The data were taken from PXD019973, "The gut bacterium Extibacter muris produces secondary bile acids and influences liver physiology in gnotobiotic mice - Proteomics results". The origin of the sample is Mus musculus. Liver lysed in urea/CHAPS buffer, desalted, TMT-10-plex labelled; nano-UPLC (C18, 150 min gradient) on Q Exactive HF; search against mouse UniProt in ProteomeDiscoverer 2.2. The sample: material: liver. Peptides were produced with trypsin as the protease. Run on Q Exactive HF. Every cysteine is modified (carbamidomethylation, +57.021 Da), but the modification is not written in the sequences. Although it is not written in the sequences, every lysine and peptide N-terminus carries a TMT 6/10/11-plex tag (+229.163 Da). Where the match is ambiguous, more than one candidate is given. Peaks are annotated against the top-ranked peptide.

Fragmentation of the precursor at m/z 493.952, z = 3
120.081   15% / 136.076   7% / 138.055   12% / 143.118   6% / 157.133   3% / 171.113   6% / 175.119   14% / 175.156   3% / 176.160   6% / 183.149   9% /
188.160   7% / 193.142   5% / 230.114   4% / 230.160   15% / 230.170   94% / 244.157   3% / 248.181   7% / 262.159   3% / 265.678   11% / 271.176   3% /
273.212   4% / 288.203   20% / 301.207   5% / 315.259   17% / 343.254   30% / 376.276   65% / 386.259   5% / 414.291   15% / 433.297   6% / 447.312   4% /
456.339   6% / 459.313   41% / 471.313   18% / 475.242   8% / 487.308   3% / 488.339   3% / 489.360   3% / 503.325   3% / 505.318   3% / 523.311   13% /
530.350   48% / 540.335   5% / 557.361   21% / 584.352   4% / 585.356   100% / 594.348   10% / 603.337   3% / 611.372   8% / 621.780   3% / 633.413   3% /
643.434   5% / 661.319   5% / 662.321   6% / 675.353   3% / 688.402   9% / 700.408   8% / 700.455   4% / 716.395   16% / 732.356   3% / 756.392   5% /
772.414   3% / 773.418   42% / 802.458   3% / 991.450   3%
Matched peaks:
| m/z | ion |
|---|---|
| 143.118 | internal GL-CO |
| 171.113 | internal GL |
| 230.160 | y2-CH4SO 2+ |
| 230.170 | cleaved tag |
| 262.159 | y2 2+ |
| 315.259 | a1 |
| 343.254 | b1 |
| 376.276 | y1 |
| 414.291 | b2 |
| 459.313 | y2-CH4SO |
| 471.313 | b3 |
| 523.311 | y2 |
| 530.350 | y3-CH4SO |
| 557.361 | a4 |
| 585.356 | b4 |
| 594.348 | y3 |
| 643.434 | y4-CH4SO |
| 688.402 | a5 |
| 700.455 | y5-CH4SO |
| 716.395 | b5 |
| 756.392 | b6-NH3 |
| 773.418 | b6 |
Putative IDs:
  IAGNMGLAM(ox)K, probability 0.99
Calculated mass: 1478.8355 Da | Intensity explained: 70% | Backbone bonds with an ion: 9 of 9 | From protein: Sterol carrier protein 2 (Scp2, P32020) | Residues: 525-534 | Organism: Mus musculus | Observed mass: 1478.834 Da